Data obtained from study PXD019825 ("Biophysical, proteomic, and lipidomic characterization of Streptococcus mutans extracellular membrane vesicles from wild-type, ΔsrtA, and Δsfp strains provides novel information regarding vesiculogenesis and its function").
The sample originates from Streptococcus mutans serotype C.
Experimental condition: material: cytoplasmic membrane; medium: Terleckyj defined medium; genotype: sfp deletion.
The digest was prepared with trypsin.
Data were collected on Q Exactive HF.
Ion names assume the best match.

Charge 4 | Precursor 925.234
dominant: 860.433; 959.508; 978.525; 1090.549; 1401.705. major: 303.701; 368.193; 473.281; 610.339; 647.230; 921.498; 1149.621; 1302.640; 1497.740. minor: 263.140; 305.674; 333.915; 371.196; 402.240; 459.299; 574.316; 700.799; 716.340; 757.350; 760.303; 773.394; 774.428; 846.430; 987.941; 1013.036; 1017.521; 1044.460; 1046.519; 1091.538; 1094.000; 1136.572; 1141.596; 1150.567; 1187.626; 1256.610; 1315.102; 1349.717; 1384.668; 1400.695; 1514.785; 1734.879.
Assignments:
mz,ion
459.299,y4+
574.316,y5+
774.428,y7+
921.498,y8+
978.525,y9+
1141.596,y10+
1384.668,y12+
1497.740,y13+
263.140,b2+
1734.879,b18+
368.193,internal PAAQ
Possible identities:
1. YVGLDGAVIGIDKFGASAPAAQVIENYGFTVDNVVK: 0.90
Modified residues: none | Formula: C169H261N41O52 | Share of listed intensity explained: 26% | Bonds covered: 10 of 35 | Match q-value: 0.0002 | Protein's organism: Streptococcus mutans | Order not shown by the fragments: Y1-V2, G3-A18, P19-V23, E25-N26, T30-V31, N33-K36